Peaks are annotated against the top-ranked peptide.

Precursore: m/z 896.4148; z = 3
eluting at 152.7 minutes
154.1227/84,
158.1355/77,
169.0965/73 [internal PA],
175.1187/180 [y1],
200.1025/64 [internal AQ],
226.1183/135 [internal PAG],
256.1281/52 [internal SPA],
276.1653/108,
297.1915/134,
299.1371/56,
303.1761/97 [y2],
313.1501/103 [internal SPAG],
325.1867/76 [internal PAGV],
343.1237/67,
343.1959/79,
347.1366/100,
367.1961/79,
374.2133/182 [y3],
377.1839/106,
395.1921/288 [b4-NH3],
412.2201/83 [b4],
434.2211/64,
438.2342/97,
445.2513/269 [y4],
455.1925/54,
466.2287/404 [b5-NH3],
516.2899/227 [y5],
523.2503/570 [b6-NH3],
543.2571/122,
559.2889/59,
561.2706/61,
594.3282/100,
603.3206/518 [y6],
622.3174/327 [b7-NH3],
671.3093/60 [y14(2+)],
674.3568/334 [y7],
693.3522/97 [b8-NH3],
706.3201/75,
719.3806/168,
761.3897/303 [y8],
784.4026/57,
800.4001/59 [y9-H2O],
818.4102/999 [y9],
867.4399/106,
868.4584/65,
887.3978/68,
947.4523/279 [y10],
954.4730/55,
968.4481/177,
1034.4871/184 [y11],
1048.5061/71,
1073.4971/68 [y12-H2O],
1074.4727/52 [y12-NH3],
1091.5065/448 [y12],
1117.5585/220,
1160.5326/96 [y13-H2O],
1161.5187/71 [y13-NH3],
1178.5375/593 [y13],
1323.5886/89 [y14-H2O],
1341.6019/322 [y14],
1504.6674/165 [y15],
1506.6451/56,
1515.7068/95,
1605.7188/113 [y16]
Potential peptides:
- QVSPAGVAQMLTYYSGSEGSASAAAQR | 90%
Modified residues: none
Share of listed intensity explained: 75%
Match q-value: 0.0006
Order not shown by the fragments: Q1-P4, A5-L11

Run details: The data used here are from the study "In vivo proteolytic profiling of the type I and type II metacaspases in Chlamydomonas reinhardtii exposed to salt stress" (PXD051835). Sampled organism(s): Chlamydomonas reinhardtii. Recorded for this sample: material: cells; extract: N-terminal peptides enriched by strong cation exchange; mix: wild type (light label) and metacaspase mutant (heavy label). The peptides result from digestion with trypsin. The spectra come from Q Exactive HF, and fragmentation was by HCD.